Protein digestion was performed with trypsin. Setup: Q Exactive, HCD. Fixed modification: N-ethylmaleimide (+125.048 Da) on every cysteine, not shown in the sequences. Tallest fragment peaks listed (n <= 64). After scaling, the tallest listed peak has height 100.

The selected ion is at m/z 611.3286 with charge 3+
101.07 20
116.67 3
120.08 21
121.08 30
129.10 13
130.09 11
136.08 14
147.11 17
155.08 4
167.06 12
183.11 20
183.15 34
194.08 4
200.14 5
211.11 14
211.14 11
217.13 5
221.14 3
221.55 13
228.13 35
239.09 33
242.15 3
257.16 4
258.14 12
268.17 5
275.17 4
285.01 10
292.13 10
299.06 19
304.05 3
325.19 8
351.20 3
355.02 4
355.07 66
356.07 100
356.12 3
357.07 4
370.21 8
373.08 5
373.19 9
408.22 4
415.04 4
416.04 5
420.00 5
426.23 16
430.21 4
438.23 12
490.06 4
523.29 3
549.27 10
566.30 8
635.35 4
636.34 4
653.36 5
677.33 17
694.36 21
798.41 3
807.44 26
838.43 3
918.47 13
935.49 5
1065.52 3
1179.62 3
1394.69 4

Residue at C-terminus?
Lysine, written K.

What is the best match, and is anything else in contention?
LNPIGTGPFQLQQYQK
Confidence in the match: firm, 99%
Also possible: none

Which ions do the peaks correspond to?
147.11 (y1 +K) | 275.17 (y2 +Q) | 438.23 (y3 +Y) | 566.30 (y4 +Q) | 694.36 (y5 +Q) | 807.44 (y6 +L) | 935.49 (y7 +Q) | 1179.62 (y9 +PF) | 1394.69 (y12 +GTG) | 228.13 (b2 +LN) | 325.19 (b3 +P) | 653.36 (b7) | 129.10 (y1-H2O) | 130.09 (y1-NH3) | 257.16 (y2-H2O) | 258.14 (y2-NH3) | 549.27 (y4-NH3) | 677.33 (y5-NH3) | 918.47 (y7-NH3) | 1065.52 (y8-NH3) | 211.11 (b2-NH3) | 635.35 (b7-H2O) | 636.34 (b7-NH3) | 200.14 (a2) | 268.17 (int(PIG)) | 370.21 (int(QLQ)) | 373.19 (int(PFQ)) | 426.23 (int(PIGTG)) | 430.21 (int(GPFQ)) | 523.29 (int(PIGTGP)) | 101.07 (Q immonium) | 120.08 (F immonium) | 136.08 (Y immonium)

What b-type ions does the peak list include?
b2, b3 and b7.

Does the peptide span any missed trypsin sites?
No site was missed.

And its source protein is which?
Dipeptide-binding protein (dppA, P23847), residues 205 to 220.

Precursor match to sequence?
By calculation the m/z is 611.3282, which means an error of +0.6 ppm.